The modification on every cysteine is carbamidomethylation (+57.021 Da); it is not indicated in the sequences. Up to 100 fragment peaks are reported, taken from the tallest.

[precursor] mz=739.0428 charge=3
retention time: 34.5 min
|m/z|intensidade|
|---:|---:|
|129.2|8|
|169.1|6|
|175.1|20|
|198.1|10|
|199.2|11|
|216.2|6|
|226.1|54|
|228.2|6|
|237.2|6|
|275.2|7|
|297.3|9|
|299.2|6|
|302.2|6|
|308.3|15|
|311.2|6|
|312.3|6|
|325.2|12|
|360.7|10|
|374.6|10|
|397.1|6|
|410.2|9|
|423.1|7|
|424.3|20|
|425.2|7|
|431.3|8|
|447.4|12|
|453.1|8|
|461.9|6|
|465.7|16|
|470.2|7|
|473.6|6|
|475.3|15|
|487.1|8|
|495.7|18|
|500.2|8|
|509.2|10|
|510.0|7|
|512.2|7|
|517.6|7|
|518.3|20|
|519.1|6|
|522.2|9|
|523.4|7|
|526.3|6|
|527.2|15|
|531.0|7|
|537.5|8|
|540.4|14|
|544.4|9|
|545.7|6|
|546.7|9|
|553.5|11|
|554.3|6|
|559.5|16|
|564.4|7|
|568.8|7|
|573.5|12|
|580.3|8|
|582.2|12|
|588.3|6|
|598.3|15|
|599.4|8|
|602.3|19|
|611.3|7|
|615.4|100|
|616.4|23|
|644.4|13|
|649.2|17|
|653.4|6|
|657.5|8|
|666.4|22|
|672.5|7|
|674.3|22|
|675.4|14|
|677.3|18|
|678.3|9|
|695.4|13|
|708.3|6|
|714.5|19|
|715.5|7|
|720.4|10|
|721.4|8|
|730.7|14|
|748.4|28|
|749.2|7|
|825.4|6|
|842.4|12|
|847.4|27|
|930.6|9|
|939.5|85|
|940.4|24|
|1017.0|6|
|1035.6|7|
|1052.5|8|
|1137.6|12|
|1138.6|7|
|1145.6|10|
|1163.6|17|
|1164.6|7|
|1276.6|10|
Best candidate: SDVTHHAVTSQLPQVPAGAGSR
Confidence in the match: 99%
Mods: none | Precursor error: -3.4 ppm | Explained intensity: 45% | Cleavages seen: 12 of 21 | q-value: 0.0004 | Species: Homo sapiens | Measured neutral mass: 2214.107 Da
Fragment assignments: 175.1 = y1 | 308.3 = y7²⁺ | 374.6 = b7²⁺ | 424.3 = b8²⁺ | 447.4 = y5 | 470.2 = y10²⁺ | 512.2 = a5 | 518.3 = y6 | 519.1 = y6 13C | 522.2 = b5-H2O | 540.4 = b5 | 559.5 = y17³⁺ | 615.4 = y7 | 616.4 = y7 13C | 677.3 = b6 | 678.3 = b6 13C | 714.5 = y8 | 715.5 = y8 13C | 720.4 = a7 | 748.4 = b7 | 749.2 = b7 13C | 825.4 = y9-NH3 | 842.4 = y9 | 847.4 = b8 | 939.5 = y10 | 940.4 = y10 13C | 1052.5 = y11 | 1145.6 = b11-H2O | 1163.6 = b11 or y12-NH3 | 1276.6 = b12

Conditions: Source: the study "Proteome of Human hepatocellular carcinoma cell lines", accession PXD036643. Sample species: Homo sapiens. Cells lysed in T-PER with sonication, FASP trypsin digestion, high-pH reversed-phase tip fractionation into six fractions; nanoLC C18 80-min gradient on Orbitrap Fusion Lumos, DDA with HCD and ion-trap MS2. The proteins had been digested by trypsin. Method used for fragmentation: HCD. MS2 resolution: low (0.5 m/z tolerance).